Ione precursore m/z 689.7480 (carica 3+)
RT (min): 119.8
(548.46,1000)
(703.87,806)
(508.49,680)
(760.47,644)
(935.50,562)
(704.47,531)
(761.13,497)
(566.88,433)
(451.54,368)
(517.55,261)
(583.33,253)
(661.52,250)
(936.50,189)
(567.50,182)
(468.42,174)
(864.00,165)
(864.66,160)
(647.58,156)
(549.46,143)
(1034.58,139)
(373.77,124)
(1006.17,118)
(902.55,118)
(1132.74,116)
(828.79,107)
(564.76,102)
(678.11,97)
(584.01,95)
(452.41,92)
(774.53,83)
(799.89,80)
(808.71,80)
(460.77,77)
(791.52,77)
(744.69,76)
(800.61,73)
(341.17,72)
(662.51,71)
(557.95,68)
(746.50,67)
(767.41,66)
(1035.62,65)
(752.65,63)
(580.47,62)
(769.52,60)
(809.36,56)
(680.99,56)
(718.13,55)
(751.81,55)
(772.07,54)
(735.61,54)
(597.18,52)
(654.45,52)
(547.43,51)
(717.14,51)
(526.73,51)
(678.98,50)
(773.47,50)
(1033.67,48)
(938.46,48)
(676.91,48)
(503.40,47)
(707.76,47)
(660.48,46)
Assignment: [+304.2071]-NMLQFNLQILPK[+304.2071]
Match confidence: 99%
Lower-ranked matches: none found
Molecular formula: C83[13C]14H161N19[15N]4O23S
Precursor mass error: +0.7 ppm
Matched intensity: 47%
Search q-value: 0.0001
Organism: Homo sapiens
Neutral mass: 2066.222 Da
Order not fixed by the main ion series: N1-Q4
Fragment ions: y1 at 451.54, y1 isotope at 452.41, y6++ at 508.49, y2 at 548.46, y2 isotope at 549.46, b7++ at 583.33, b8++ at 647.58, y3 at 661.52, y3 isotope at 662.51, b9++ at 703.87, b10++ at 760.47, b4-H2O at 773.47, y4 at 774.53, b4 at 791.52, y5 at 902.55, b5 at 938.46, b6-H2O at 1034.58

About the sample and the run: The sample was prepared from Homo sapiens. Recorded for this sample: strain: HEK293T; material: cultured cells; extract: AHA-labelled newly synthesized proteins, streptavidin enrichment. Digestion enzyme: trypsin. Tandem mass spectra were obtained on Orbitrap Fusion Lumos by means of CID fragmentation. Fragment masses are of low resolution, good to about 0.5 m/z.